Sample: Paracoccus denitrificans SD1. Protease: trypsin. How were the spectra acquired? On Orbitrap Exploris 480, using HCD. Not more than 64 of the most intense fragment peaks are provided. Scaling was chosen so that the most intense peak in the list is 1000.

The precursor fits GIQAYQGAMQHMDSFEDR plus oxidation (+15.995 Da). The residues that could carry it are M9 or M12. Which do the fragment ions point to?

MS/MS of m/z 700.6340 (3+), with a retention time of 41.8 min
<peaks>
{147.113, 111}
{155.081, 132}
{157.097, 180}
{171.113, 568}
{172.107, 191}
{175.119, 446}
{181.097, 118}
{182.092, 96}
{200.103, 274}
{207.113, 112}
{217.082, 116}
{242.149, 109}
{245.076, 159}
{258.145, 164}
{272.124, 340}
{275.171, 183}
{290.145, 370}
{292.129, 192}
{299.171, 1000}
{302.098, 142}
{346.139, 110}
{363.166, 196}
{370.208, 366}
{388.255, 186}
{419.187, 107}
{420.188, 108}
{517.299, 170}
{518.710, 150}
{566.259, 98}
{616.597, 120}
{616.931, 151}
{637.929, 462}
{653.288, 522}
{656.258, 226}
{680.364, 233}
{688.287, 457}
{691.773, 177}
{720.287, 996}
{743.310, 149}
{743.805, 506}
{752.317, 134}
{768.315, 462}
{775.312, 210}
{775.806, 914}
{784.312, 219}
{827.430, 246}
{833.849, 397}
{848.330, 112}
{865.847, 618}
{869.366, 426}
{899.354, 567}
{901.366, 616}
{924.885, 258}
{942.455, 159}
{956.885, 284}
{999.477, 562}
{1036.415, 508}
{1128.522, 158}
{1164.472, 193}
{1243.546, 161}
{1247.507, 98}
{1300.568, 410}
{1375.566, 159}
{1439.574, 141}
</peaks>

Ion evidence (y7 at 899.354, y8 at 1036.415 and y9 at 1164.472) fits M9, not M12. The modification is assigned to M9: GIQAYQGAM[+15.9949]QHMDSFEDR.

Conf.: 0.99
Assignments:
* 175.119 = y1
* 290.145 = y2
* 419.187 = y3
* 566.259 = y4
* 653.288 = y5
* 768.315 = y6
* 899.354 = y7
* 1036.415 = y8
* 518.710 = y8(2+)
* 1164.472 = y9
* 656.258 = y10(2+)
* 691.773 = y11(2+)
* 1439.574 = y12
* 720.287 = y12(2+)
* 784.312 = y13(2+)
* 865.847 = y14(2+)
* 901.366 = y15(2+)
* 171.113 = b2
* 299.171 = b3
* 370.208 = b4
* 1247.507 = y10-CH4SO
* 1375.566 = y12-CH4SO
* 688.287 = y12-CH4SO(2+)
* 752.317 = y13-CH4SO(2+)
* 775.312 = y13-H2O(2+)
* 775.806 = y13-NH3(2+)
* 833.849 = y14-CH4SO(2+)
* 869.366 = y15-CH4SO(2+)
* 956.885 = y16-NH3(2+)
* 172.107 = internal QA-CO
* 200.103 = internal QA
* 217.082 = internal ED-CO
* 242.149 = internal IQ
* 245.076 = internal ED
* 292.129 = internal YQ
* 363.166 = internal QAY
* 420.188 = internal AYQG
Another precursor seems to contribute: VGDEGDFYEIQK (2+, m/z 700.32): y1 147.113, b2 157.097, b3 272.124, y2 275.171, y3 388.255, y4 517.299, y5 680.364, y6 827.430, y7 942.455, y8 999.477, y9 1128.522, y10 1243.546, y11 1300.568